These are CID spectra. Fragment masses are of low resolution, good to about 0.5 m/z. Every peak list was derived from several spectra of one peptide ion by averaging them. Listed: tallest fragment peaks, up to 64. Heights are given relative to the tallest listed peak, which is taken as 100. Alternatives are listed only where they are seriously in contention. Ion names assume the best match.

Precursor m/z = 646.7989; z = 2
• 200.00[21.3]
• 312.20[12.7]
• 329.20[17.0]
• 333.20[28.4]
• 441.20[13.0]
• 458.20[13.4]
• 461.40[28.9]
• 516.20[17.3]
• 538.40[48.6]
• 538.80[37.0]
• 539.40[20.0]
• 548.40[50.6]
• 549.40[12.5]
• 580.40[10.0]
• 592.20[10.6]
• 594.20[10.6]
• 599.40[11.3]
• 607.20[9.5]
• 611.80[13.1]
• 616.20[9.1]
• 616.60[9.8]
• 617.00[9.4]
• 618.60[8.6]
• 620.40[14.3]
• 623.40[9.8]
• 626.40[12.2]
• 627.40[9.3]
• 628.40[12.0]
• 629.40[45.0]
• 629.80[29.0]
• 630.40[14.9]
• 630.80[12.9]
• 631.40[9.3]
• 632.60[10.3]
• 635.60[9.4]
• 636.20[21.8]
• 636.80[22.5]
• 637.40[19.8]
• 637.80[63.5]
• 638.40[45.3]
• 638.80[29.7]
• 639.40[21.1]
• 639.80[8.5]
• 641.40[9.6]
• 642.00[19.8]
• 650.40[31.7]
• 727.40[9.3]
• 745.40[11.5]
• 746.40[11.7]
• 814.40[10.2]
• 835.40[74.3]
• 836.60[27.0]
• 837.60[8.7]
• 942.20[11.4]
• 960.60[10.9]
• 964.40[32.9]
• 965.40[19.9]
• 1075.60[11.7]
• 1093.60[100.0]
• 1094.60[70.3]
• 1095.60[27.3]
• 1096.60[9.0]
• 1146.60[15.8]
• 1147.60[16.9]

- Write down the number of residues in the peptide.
  Its length is 11 residues.

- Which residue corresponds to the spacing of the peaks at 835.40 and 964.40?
  Observed 129.00, residue mass 129.04, matched to glutamate (E).

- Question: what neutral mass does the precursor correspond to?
  The m/z less the proton mass (1.00728), all multiplied by 2, is 1291.583 Da.

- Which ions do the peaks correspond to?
  333.20 is y_2, 461.40 is y_4, 548.40 is y_5, 835.40 is y_7, 964.40 is y_8, 1093.60 is y_9, 200.00 is b_2, 329.20 is b_3, 458.20 is b_4, 745.40 is b_6, 960.60 is b_9, 1146.60 is b_10, 312.20 is b_3-NH3, 441.20 is b_4-NH3, 626.40 is b_5-H2O, 727.40 is b_6-H2O, 814.40 is b_7-H2O, 637.80 is precursor-H2O++, 549.40 is y_5 13C, 836.60 is y_7 13C, 965.40 is y_8 13C, 1094.60 is y_9 13C

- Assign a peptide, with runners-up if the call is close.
  AQEEWTSGAWK, probability 99%

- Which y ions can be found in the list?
  y2, y4, y5, y7, y8 and y9.

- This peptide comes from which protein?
  Secretory carrier-associated membrane protein 5 (scamp5, Q6P0C7), residues 183 to 193.

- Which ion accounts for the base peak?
  The peak at m/z 1093.60 is y_9: the last 9 residues (EEWTSGAWK), charge 1+.